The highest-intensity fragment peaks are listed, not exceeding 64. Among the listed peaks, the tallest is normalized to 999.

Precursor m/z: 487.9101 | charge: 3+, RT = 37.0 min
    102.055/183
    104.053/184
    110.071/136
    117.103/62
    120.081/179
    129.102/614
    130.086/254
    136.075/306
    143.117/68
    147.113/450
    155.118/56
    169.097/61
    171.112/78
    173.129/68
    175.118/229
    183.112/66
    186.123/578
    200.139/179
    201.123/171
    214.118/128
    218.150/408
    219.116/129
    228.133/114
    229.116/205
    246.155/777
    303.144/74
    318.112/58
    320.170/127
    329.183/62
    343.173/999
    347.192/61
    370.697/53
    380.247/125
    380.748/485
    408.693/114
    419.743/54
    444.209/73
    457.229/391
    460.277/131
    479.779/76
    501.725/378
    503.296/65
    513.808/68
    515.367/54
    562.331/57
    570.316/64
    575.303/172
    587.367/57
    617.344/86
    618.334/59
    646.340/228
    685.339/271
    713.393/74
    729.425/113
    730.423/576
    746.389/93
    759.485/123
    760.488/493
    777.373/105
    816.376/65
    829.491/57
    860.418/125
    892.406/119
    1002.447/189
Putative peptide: YRHLDMADLEAK
Confidence: 99%
Chemical formula: C63H100N18O20S
Monoisotopic mass: 1460.7082 Da
Precursor error: +0.2 ppm
Species: Homo sapiens
Measured neutral mass: 1460.708 Da
Marked peaks:
  343.173 b5^2
  129.102 y1-H2O
  147.113 y1
  218.150 y2
  457.229 b3
  501.725 b8^2
  136.075 imm. Y
  685.339 b5
  130.086 y1-NH3
  646.340 y6
  229.116 b3^2
  1002.447 b8
  104.053 imm. M
  102.055 imm. E
  200.139 y2-H2O
  575.303 y5
  201.123 y2-NH3
  110.071 imm. H
  460.277 y4
  320.170 b2
  892.406 y8
  408.693 b6^2
  777.373 y7
  303.144 b2-NH3
  444.209 b7^2
  816.376 b6
  570.316 b4
  329.183 y3-H2O
  347.192 y3
  318.112 int. DMA

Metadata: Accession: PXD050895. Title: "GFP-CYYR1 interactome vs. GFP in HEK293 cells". Derived from Homo sapiens. Sample details: strain: HEK293; material: cell lysate; extract: GFP-Trap affinity pull-down. Protease: trypsin. Setup: Q Exactive HF-X, HCD.